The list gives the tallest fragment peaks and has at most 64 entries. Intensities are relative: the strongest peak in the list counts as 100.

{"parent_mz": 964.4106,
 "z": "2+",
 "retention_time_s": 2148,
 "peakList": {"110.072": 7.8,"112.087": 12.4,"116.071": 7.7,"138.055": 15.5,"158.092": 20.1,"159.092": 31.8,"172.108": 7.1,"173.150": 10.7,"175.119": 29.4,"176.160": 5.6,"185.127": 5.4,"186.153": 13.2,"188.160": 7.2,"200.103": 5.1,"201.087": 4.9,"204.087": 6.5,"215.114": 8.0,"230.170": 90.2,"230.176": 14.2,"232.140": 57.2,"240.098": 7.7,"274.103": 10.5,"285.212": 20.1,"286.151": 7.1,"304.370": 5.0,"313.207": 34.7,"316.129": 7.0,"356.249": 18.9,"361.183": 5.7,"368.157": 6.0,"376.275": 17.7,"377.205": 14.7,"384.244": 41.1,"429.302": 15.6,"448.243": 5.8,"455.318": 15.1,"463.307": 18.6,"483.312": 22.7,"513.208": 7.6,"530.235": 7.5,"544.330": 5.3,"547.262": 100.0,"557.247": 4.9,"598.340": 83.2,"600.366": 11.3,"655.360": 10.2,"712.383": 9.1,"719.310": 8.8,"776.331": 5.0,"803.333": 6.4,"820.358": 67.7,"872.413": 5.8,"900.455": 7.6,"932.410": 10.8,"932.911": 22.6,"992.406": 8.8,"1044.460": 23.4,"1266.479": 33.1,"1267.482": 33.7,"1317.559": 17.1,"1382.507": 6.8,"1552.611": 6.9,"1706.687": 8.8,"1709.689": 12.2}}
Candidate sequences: {"(tmt)-M(ox)AVDGGC(cam)GDTGDWEGR": 0.99}
Modifications: a TMT 6/10/11-plex tag on the N-terminus, oxidation on M1 and carbamidomethylation on C7 | Formula: C74[13C]4H119N22[15N]O30S2 | Theoretical neutral mass: 1926.8039 Da | Matched intensity: 69% | Taxon: Homo sapiens | Precursor neutral mass: 1926.807 Da | Order not shown by the fragments: V3-D4, G5-C7, G8-D9, G11-D12
Fragment annotation: 112.087 -> imm(R-NH3), 158.092 -> y1-NH3, 159.092 -> imm(W), 175.119 -> y1, 215.114 -> y2-NH3, 230.170 -> whole tag, 232.140 -> y2, 274.103 -> internal-GDT, 361.183 -> y3, 377.205 -> b1, 384.244 -> b2-CH4SO, 448.243 -> b2, 483.312 -> b3-CH4SO, 530.235 -> y4-NH3, 547.262 -> y4, 598.340 -> b4-CH4SO, 655.360 -> b5-CH4SO, 712.383 -> b6-CH4SO, 719.310 -> y6, 803.333 -> y7-NH3, 820.358 -> y7, 872.413 -> b7-CH4SO, 932.410 -> precursor-CH4SO++, 932.911 -> precursor-CH4SO++ M+1, 992.406 -> y9, 1044.460 -> b9-CH4SO, 1266.479 -> y12, 1267.482 -> y12 M+1, 1317.559 -> b12-CH4SO

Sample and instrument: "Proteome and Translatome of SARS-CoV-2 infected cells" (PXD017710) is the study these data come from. The sample was prepared from Homo sapiens. Sample conditions: run type: fraction series; material: cells; fraction: 1. The peptides come from proteins digested with trypsin. Mass spectrometer: Q Exactive HF. Fragmentation method: HCD.